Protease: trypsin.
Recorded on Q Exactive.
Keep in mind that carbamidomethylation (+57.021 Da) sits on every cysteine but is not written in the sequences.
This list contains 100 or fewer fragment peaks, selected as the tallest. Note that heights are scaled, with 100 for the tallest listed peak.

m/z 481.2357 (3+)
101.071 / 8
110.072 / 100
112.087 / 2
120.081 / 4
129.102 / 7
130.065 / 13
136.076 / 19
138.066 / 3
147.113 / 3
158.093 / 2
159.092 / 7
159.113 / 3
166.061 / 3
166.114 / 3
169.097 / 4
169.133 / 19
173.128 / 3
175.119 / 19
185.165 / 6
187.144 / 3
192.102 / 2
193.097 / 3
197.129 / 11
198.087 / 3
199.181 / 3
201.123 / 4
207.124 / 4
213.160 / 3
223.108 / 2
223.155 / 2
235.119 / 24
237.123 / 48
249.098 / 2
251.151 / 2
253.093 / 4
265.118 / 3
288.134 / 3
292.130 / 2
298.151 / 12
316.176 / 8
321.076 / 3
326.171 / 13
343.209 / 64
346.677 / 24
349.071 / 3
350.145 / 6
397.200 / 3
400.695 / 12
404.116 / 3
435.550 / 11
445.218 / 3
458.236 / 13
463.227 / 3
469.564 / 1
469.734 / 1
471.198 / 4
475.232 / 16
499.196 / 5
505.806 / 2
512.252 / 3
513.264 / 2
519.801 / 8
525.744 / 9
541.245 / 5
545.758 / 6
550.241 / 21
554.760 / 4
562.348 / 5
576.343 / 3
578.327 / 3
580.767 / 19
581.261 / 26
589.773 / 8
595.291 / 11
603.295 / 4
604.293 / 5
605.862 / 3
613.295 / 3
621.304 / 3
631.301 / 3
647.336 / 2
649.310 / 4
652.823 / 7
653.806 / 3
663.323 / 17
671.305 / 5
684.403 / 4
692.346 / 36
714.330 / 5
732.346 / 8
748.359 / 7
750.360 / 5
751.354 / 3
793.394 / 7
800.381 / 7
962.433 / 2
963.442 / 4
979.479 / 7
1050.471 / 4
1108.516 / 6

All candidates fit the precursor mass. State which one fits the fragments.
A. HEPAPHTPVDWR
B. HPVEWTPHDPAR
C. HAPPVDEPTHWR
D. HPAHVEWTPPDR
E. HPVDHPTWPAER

Answer B: HPVEWTPHDPAR. The matched b and y ions number 2 for A, 18 for B, 2 for C, 4 for D and 6 for E.

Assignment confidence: high
Peak annotations:
imm H: 110.072
imm R-NH3: 112.087
y1-NH3: 158.093
imm W: 159.092
internal PA: 169.097
internal PV-CO: 169.133
y1: 175.119
internal PV: 197.129
a2: 207.124
b2: 235.119
internal HD: 253.093
internal WT: 288.134
y5^2: 298.151
b3-H2O: 316.176
internal PVE: 326.171
y3: 343.209
y6^2: 346.677
internal PHD: 350.145
y7^2: 397.200
y11^3: 435.550
b4-H2O: 445.218
y4: 458.236
b4: 463.227
p-H2O^3: 475.232
internal PVEW: 512.252
b9-H2O^2: 541.245
y9-H2O^2: 545.758
y9^2: 554.760
b10-H2O^2: 589.773
y5: 595.291
y10^2: 604.293
internal PVEWT: 613.295
b5-H2O: 631.301
b5: 649.310
y11^2: 652.823
y6: 692.346
b6-H2O: 732.346
b6: 750.360
y7: 793.394
y8: 979.479
y9: 1108.516